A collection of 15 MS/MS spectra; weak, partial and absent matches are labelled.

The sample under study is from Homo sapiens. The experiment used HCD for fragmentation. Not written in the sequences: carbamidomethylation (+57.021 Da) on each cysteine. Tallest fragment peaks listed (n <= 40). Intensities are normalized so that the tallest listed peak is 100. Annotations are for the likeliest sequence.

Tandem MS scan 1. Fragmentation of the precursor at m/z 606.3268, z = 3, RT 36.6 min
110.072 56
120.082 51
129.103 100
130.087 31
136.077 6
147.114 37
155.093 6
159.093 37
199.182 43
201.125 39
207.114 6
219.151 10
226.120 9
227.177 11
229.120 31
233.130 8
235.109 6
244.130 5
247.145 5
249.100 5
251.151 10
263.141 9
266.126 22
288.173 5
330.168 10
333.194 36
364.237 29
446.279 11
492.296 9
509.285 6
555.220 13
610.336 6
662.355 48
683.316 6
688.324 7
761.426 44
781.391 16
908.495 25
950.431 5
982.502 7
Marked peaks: 147.114 -> y1 +K, 333.194 -> y2 +W, 446.279 -> y3 +L, 662.355 -> y5 +SE, 761.426 -> y6 +V, 908.495 -> y7 +F, 227.177 -> b2 +LL, 364.237 -> b3 +H, 492.296 -> b4 +Q, 781.391 -> b7 +SSD, 129.103 -> y1-18, 130.087 -> y1-17, 199.182 -> a2, 219.151 -> int(FV-28), 244.130 -> int(DK), 247.145 -> int(FV), 251.151 -> int(LH), 266.126 -> int(HQ), 330.168 -> int(SEL), 110.072 -> immonium H, 120.082 -> immonium F, 159.093 -> immonium W
Leading candidate: LLHQSSDKFVSELWK
Est. probability: 0.99
Modified residues: none; Theoretical neutral mass: 1815.9519 Da; Explained intensity: 78%; Observed mass: 1815.959 Da

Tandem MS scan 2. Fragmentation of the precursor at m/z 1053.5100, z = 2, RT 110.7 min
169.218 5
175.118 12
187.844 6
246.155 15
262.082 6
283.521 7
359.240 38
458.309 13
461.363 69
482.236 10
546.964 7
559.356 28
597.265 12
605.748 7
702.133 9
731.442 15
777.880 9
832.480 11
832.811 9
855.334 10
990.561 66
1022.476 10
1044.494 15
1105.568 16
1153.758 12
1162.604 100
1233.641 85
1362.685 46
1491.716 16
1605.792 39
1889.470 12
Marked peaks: 175.118 -> y1 +R, 246.155 -> y2 +A, 359.240 -> y3 +L, 458.309 -> y4 +V, 559.356 -> y5 +T, 731.442 -> y7 +TA, 832.480 -> y8 +T, 990.561 -> y10 +GT, 1105.568 -> y11 +D, 1162.604 -> y12 +G, 1233.641 -> y13 +A, 1362.685 -> y14 +E, 1491.716 -> y15 +E, 1605.792 -> y16 +N, 482.236 -> b5-18, 597.265 -> b6-17, 1044.494 -> precursor-17^2+
Leading candidate: VANNTNEEAGDGTTTATVLAR picked at isotope +1
Est. probability: 0.90
Modified residues: none; Theoretical neutral mass: 2104.0033 Da; Explained intensity: 75%; Observed mass: 2105.005 Da (M+1 peak)

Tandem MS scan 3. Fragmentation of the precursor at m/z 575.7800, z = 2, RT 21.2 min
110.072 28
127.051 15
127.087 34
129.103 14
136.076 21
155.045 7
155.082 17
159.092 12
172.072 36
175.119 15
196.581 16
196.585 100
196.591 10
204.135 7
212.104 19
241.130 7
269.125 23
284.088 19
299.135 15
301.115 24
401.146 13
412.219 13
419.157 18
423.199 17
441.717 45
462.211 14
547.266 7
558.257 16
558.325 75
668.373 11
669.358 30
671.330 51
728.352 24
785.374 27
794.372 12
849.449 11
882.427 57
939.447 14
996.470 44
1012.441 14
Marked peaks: 175.119 -> y1 +R, 671.330 -> y7, 728.352 -> y8 +G, 785.374 -> y9 +G, 882.427 -> y10 +P, 441.717 -> y10^2+, 939.447 -> y11 +G, 996.470 -> y12 +G, 547.266 -> y13^2+ +P, 155.082 -> b2 +GP, 212.104 -> b3 +G, 269.125 -> b4 +G, 423.199 -> b6 +PG, 462.211 -> b7-18, 127.087 -> a2, 241.130 -> a4
Leading candidate: GPGGPGGPGGPMGR
Est. probability: 0.99
Modified residues: none; Theoretical neutral mass: 1149.5349 Da; Explained intensity: 44%; Observed mass: 1149.545 Da

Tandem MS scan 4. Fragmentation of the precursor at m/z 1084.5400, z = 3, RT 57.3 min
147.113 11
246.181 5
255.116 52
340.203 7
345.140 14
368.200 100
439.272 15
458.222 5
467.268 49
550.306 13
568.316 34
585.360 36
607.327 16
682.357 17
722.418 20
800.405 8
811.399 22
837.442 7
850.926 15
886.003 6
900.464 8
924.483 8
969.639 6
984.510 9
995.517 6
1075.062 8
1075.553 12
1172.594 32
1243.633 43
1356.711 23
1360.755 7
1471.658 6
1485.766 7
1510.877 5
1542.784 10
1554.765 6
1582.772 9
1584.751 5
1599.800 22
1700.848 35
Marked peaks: 147.113 -> y1 +K, 246.181 -> y2 +V, 585.360 -> y5 +PEL, 722.418 -> y6 +H, 837.442 -> y7 +D, 984.510 -> y8 +F, 1172.594 -> y10 +ST, 1243.633 -> y11 +A, 1356.711 -> y12 +I, 1485.766 -> y13 +E, 1542.784 -> y14 +G, 1599.800 -> y15 +G, 800.405 -> y15^2+, 1700.848 -> y16 +T, 850.926 -> y16^2+, 900.464 -> y17^2+ +V, 1582.772 -> y15-17, 345.140 -> int(TGGE)
Leading candidate: (carb)-EHADFAGVERLALVTGGEIASTFDHPELVK
Est. probability: 0.90
Modified residues: carbamylation on the N-terminus; Theoretical neutral mass: 3250.6259 Da; Explained intensity: 43%; Observed mass: 3250.598 Da

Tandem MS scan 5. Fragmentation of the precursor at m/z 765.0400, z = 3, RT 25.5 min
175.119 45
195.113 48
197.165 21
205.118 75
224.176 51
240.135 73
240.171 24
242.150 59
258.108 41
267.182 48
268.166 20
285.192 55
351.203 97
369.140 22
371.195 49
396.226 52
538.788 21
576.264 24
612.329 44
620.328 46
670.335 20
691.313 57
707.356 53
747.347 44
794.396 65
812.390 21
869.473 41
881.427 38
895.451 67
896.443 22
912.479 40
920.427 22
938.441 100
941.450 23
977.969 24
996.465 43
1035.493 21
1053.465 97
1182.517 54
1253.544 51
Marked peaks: 205.118 -> y2 +SV, 620.328 -> y6, 707.356 -> y7 +S, 794.396 -> y8 +S, 881.427 -> y9 +S, 938.441 -> y10 +G, 1053.465 -> y11 +D, 1182.517 -> y12 +E, 1253.544 -> y13 +A, 691.313 -> y14^2+ +K, 812.390 -> y16^2+ +LE, 285.192 -> b2 +(carb)-KL, 912.479 -> b7, 920.427 -> y10-18, 747.347 -> y15-17^2+, 996.465 -> y19-17^2+, 267.182 -> b2-18, 268.166 -> b2-17, 396.226 -> b3-17, 895.451 -> b7-17, 612.329 -> b10-17^2+, 242.150 -> int(LQ), 258.108 -> int(QE), 371.195 -> int(LQE)
Leading candidate: (carb)-KLQEQLEKAEDGSSSKEGTSV
Est. probability: 0.99
Modified residues: carbamylation on the N-terminus; Theoretical neutral mass: 2292.1081 Da; Explained intensity: 68%; Observed mass: 2292.098 Da

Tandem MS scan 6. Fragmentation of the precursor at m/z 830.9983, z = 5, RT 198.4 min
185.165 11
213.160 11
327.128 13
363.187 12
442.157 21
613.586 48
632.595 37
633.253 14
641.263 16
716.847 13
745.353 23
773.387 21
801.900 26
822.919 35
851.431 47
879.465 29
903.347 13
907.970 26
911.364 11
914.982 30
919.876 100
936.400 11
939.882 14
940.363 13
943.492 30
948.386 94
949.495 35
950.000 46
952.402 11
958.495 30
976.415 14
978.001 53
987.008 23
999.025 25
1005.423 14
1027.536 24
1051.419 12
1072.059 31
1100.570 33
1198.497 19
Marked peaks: 948.386 -> y17^2+, 632.595 -> y17^3+, 213.160 -> b2 +LV, 716.847 -> b13^2+, 773.387 -> b14^2+ +L, 822.919 -> b15^2+ +V, 879.465 -> b16^2+ +I, 914.982 -> b17^2+ +A, 958.495 -> b18^2+ +S, 1072.059 -> b20^2+ +VQ, 976.415 -> y9-17, 939.882 -> y17-17^2+, 949.495 -> b18-18^2+, 999.025 -> b19-18^2+, 185.165 -> a2, 327.128 -> int(PND), 442.157 -> int(PNDD), 950.000 -> b18-18^2+ isotope
Leading candidate: LVLGTHTSDEQNHLVIASVQLPNDDAQFDASHYDSEKG
Est. probability: 0.60
Other candidates: anything else, 0.40
Observed mass: 4149.955 Da

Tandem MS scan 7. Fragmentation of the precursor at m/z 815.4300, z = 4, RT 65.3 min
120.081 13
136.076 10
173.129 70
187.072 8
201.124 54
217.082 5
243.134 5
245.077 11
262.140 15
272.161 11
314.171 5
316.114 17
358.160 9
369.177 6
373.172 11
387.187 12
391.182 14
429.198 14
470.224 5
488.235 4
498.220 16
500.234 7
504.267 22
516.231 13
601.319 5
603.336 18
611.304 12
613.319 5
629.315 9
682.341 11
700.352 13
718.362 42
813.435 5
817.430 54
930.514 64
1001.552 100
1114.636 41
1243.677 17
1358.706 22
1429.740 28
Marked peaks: 262.140 -> y2 +DK, 391.182 -> y3 +E, 504.267 -> y4 +I, 603.336 -> y5 +V, 718.362 -> y6 +D, 817.430 -> y7 +V, 930.514 -> y8 +L, 1001.552 -> y9 +A, 1114.636 -> y10 +L, 1243.677 -> y11 +E, 1358.706 -> y12 +D, 1429.740 -> y13 +A, 373.172 -> y3-18, 700.352 -> y6-18, 173.129 -> int(IS-28), 187.072 -> int(AD), 201.124 -> int(IS), 217.082 -> int(DE-28), 243.134 -> int(EL), 245.077 -> int(DE), 272.161 -> int(AIS), 314.171 -> int(ELA), 316.114 -> int(ADE), 358.160 -> int(DEL), 429.198 -> int(LADE)
Leading candidate: (ac)-GVGAVGMACAISILMKDLADELALVDVIEDK
Est. probability: 0.90
Modified residues: acetylation on the N-terminus; Theoretical neutral mass: 3257.6597 Da; Explained intensity: 84%; Observed mass: 3257.691 Da

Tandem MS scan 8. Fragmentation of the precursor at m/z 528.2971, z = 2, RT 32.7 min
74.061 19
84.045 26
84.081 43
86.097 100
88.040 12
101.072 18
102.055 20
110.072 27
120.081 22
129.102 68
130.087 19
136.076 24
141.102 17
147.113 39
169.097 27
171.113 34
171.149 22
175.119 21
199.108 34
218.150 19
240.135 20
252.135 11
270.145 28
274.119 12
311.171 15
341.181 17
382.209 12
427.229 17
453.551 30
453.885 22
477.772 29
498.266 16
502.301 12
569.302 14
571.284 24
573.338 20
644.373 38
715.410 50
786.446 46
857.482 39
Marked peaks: 147.113 -> y1 +K, 218.150 -> y2 +A, 502.301 -> y6, 573.338 -> y7 +A, 644.373 -> y8 +A, 715.410 -> y9 +A, 786.446 -> y10 +A, 857.482 -> y11 +A, 129.102 -> y1-18, 130.087 -> y1-17, 84.081 -> immonium K-17
Leading candidate: (ac)-RAAAAAAAAAAK
Est. probability: 0.90
Modified residues: acetylation on the N-terminus; Theoretical neutral mass: 1054.5883 Da; Explained intensity: 36%; Observed mass: 1054.580 Da

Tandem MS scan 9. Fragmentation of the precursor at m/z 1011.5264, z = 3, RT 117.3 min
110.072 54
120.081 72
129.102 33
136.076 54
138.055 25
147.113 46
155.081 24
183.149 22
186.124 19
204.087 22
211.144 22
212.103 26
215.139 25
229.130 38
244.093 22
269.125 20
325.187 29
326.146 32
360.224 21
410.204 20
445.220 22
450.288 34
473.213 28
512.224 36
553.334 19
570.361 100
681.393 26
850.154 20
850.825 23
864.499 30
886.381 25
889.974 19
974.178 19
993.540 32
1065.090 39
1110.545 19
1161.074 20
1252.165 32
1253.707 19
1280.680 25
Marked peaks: 147.113 -> y1 +K, 360.224 -> y3 +NV, 570.361 -> y5 +PL, 1065.090 -> y20^2+, 1252.165 -> y24^2+, 1280.680 -> y25^2+ +G, 212.103 -> b3 +GGP, 269.125 -> b4 +G, 326.146 -> b5 +G, 473.213 -> b6 +F, 129.102 -> y1-18, 553.334 -> y5-17, 681.393 -> y6-17, 512.224 -> b7-18, 886.381 -> b11-18, 445.220 -> a6, 155.081 -> int(GP), 183.149 -> int(PL-28), 211.144 -> int(PL), 325.187 -> int(PLN), 110.072 -> immonium H, 120.081 -> immonium F, 136.076 -> immonium Y
Leading candidate: GGPGGFGPGGYPGGIHEVSVNQSLLQPLNVK
Est. probability: 0.90
Modified residues: none; Theoretical neutral mass: 3031.5516 Da; Explained intensity: 66%; Observed mass: 3031.557 Da

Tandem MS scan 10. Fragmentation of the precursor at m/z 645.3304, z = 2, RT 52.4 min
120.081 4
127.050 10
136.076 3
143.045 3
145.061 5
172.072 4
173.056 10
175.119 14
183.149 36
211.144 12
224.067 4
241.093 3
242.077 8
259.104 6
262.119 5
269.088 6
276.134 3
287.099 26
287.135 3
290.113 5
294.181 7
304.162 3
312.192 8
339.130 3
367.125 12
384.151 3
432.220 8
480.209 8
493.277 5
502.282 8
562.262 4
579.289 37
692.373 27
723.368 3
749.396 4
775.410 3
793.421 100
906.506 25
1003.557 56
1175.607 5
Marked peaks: 175.119 -> y1 +R, 304.162 -> y2 +E, 432.220 -> y3 +Q, 579.289 -> y4 +F, 692.373 -> y5 +I, 793.421 -> y6 +T, 906.506 -> y7 +I, 1003.557 -> y8 +P, 502.282 -> y8^2+, 1175.607 -> y10 +GN(deam), 172.072 -> b2 +NG, 287.099 -> b3 +N(deam), 384.151 -> b4 +P, 287.135 -> y2-17, 562.262 -> y4-17, 775.410 -> y6-18, 493.277 -> y8-18^2+, 269.088 -> b3-18, 367.125 -> b4-17, 480.209 -> b5-17, 259.104 -> a3, 145.061 -> int(GN(deam)-28), 173.056 -> int(GN(deam)), 183.149 -> int(PI-28), 211.144 -> int(PI), 276.134 -> int(FQ), 294.181 -> int(PIT-18), 312.192 -> int(PIT), 120.081 -> immonium F
Leading candidate: NGN(deam)PITIFQER
Est. probability: 0.55
Other candidates: N(deam)GNPITIFQER, 0.45
Positional isomers that this scan does not fully resolve.
Observed mass: 1288.646 Da

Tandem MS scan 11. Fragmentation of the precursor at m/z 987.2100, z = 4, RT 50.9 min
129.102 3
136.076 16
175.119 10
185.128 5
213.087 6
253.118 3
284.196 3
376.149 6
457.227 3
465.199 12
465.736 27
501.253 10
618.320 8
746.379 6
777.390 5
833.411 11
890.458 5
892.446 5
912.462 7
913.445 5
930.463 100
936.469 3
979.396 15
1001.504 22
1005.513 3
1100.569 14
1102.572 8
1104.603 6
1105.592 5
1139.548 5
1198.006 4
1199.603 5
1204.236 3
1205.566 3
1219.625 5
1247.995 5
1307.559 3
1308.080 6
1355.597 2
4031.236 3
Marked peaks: 175.119 -> y1 +R, 618.320 -> y5, 746.379 -> y6 +Q, 833.411 -> y7 +S, 930.463 -> y8 +P, 465.736 -> y8^2+, 1001.504 -> y9 +A, 501.253 -> y9^2+, 1100.569 -> y10 +V, 912.462 -> y17^2+, 936.469 -> y26^3+, 913.445 -> y8-17, 213.087 -> int(DP), 284.196 -> int(LGI), 136.076 -> immonium Y
Leading candidate: AYGNCVTVCNMEN(deam)LDPLGIHTGESIVVAPSQTLNDR
Est. probability: 0.30
Other candidates: AYGN(deam)CVTVCNMENLDPLGIHTGESIVVAPSQTLNDR, 0.25; AYGNCVTVCN(deam)MENLDPLGIHTGESIVVAPSQTLNDR, 0.25; AYGNCVTVCNMENLDPLGIHTGESIVVAPSQTLNDR picked at isotope +1, 0.10
Observed mass: 3944.811 Da

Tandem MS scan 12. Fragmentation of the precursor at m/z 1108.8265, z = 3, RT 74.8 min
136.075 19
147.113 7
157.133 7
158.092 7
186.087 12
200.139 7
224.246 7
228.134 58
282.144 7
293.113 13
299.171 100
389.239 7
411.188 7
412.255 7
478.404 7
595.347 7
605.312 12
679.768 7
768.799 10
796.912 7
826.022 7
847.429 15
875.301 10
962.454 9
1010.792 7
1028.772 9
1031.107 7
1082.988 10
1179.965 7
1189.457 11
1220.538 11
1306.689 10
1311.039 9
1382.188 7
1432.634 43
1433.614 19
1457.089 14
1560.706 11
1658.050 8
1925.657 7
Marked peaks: 147.113 -> y1 +K, 389.239 -> y3 +EL, 605.312 -> y5 +SE, 847.429 -> y7 +EI, 962.454 -> y8 +D, 1220.538 -> y10 +EE, 1432.634 -> y12 +PD, 1560.706 -> y13 +K, 1311.039 -> y21^2+, 1457.089 -> y23^2+ +YE, 228.134 -> b2 +IN, 299.171 -> b3 +A, 412.255 -> b4 +I, 282.144 -> b3-17, 200.139 -> a2, 158.092 -> int(NA-28), 186.087 -> int(NA), 293.113 -> int(YE), 136.075 -> immonium Y
Leading candidate: INAIYEPTEEECEWKPDEEDEISEELK
Est. probability: 0.90
Modified residues: only the fixed ones; Theoretical neutral mass: 3323.4551 Da; Explained intensity: 68%; Observed mass: 3323.458 Da

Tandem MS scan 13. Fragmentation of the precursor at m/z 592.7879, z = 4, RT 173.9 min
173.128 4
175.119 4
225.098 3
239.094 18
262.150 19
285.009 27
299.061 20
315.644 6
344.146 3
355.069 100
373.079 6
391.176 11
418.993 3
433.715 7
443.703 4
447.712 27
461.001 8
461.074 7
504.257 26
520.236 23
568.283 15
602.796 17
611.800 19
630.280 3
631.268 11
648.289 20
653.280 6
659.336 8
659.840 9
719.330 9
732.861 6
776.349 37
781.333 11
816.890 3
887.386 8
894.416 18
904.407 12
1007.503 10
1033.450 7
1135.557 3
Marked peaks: 175.119 -> y1 +R, 262.150 -> y2 +S, 520.236 -> y4 +EE, 648.289 -> y5 +Q, 719.330 -> y6 +A, 776.349 -> y7 +G, 904.407 -> y8 +Q, 1033.450 -> y9 +E, 225.098 -> b2 +SH, 653.280 -> b5 +HYQ, 781.333 -> b6 +Q, 391.176 -> b6^2+, 894.416 -> b7 +L, 447.712 -> b7^2+, 1007.503 -> b8 +L, 504.257 -> b8^2+, 1135.557 -> b9 +Q, 568.283 -> b9^2+, 611.800 -> b10^2+ +S, 732.861 -> b12^2+ +LE, 630.280 -> y5-18, 631.268 -> y5-17, 315.644 -> y5-18^2+, 887.386 -> y8-17, 443.703 -> y8-18^2+, 344.146 -> b3-18, 602.796 -> b10-18^2+, 659.336 -> b11-18^2+, 816.890 -> b14-17^2+, 659.840 -> b11-18^2+ isotope
Leading candidate: SHHYQQLLQSLEQGAQEESR
Est. probability: 0.99
Modified residues: none; Theoretical neutral mass: 2367.1203 Da; Explained intensity: 64%; Observed mass: 2367.122 Da

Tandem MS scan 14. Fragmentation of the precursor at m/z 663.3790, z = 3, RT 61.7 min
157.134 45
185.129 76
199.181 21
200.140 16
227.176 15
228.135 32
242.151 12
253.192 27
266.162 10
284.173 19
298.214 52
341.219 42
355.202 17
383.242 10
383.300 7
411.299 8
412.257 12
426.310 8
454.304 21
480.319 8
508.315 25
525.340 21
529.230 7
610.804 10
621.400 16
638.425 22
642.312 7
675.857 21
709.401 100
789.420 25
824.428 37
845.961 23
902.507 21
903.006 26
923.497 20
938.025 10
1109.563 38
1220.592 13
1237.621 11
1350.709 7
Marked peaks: 284.173 -> y2 +HK, 383.242 -> y3 +V, 709.401 -> y6 +PTQ, 355.202 -> y6^2+, 824.428 -> y7 +D, 923.497 -> y8 +V, 1109.563 -> y10 +GE, 1237.621 -> y11 +Q, 1350.709 -> y12 +I, 675.857 -> y12^2+, 789.420 -> y14^2+ +NI, 845.961 -> y15^2+ +L, 902.507 -> y16^2+ +I, 938.025 -> y17^2+ +A, 185.129 -> b2 +IA, 298.214 -> b3 +I, 411.299 -> b4 +L, 525.340 -> b5 +N, 638.425 -> b6 +I, 266.162 -> y2-18, 1220.592 -> y11-17, 610.804 -> y11-17^2+, 508.315 -> b5-17, 621.400 -> b6-17, 157.134 -> a2, 383.300 -> a4, 199.181 -> int(IL-28), 200.140 -> int(LN-28), 227.176 -> int(IL), 228.135 -> int(LN), 242.151 -> int(IQ), 341.219 -> int(ILN), 412.257 -> int(AILN), 454.304 -> int(ILNI), 903.006 -> y16^2+ isotope
Leading candidate: IAILNIIQGEVDPTQVHK
Est. probability: 0.99
Modified residues: none; Theoretical neutral mass: 1987.1102 Da; Explained intensity: 94%; Observed mass: 1987.115 Da

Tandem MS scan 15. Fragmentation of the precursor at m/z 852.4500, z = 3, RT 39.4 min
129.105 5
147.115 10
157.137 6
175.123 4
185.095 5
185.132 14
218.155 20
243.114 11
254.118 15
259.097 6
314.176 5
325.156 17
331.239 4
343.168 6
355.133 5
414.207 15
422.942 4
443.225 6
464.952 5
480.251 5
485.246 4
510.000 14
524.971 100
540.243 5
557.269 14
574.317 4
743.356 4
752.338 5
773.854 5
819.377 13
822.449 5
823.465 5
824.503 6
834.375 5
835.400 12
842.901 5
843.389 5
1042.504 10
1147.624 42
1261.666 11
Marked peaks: 147.115 -> y1 +K, 331.239 -> y3 +LA
Leading candidate: KLEAYQHLFYLLQTNPTYLAK picked at isotope +1
Est. probability: 0.20
Other candidates: AIEADIEKYICYAEQTRAVLAK, 0.15; KLEAYQHLFYLLQ(deam)TNPTYLAK, 0.10; KLEAYQHLFYLLQTN(deam)PTYLAK, 0.10; anything else, 0.45
Observed mass: 2554.328 Da (M+1 peak)